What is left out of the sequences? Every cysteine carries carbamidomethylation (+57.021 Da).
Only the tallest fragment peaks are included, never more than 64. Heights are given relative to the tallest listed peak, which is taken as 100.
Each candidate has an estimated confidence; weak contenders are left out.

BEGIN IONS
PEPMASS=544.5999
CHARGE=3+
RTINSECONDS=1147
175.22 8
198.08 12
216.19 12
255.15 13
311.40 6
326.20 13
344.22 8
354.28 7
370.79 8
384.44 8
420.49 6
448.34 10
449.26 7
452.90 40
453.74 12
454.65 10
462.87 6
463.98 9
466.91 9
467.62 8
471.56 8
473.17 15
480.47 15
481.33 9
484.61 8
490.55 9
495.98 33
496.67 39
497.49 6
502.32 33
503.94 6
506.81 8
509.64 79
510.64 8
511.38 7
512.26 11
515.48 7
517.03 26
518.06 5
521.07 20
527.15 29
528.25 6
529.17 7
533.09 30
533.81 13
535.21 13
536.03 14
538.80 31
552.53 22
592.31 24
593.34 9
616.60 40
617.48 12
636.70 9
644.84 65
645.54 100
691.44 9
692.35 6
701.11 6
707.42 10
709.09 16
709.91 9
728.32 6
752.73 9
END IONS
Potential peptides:
1. AGSQGQAQGRVGSSADR 99%
Elemental formula: C62H106N26O26 | Calculated monoisotopic mass: 1630.7772 Da | Error: +0.4 ppm | Explained intensity: 43% | Neutral mass: 1630.778 Da | Order taken from the database: A1-G2, G9-R10, S14-D16
Identified fragments: 175.22 = y1; 198.08 = b3-H2O; 216.19 = b3; 326.20 = b4-H2O; 344.22 = b4; 448.34 = y4; 452.90 = y9++; 471.56 = b10++; 473.17 = y14+++; 502.32 = y15+++; 517.03 = y10++; 521.07 = b11++ or y16+++; 529.17 = b6; 535.21 = y5; 538.80 = p-H2O+++; 552.53 = y11++; 592.31 = y6; 593.34 = y6 iso1; 616.60 = y12++; 644.84 = y13++; 691.44 = y7; 709.09 = y14++; 728.32 = b8; 752.73 = y15++

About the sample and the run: This sample is of Mus musculus origin. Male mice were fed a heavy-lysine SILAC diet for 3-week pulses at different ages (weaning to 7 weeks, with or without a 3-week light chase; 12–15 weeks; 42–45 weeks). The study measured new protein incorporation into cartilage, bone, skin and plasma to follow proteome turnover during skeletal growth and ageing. Recorded for this sample: treatment: pulsed SILAC heavy lysine diet. The digestion used trypsin. Peptide fragmentation: CID. The fragment scans are low resolution (about ±0.5 m/z).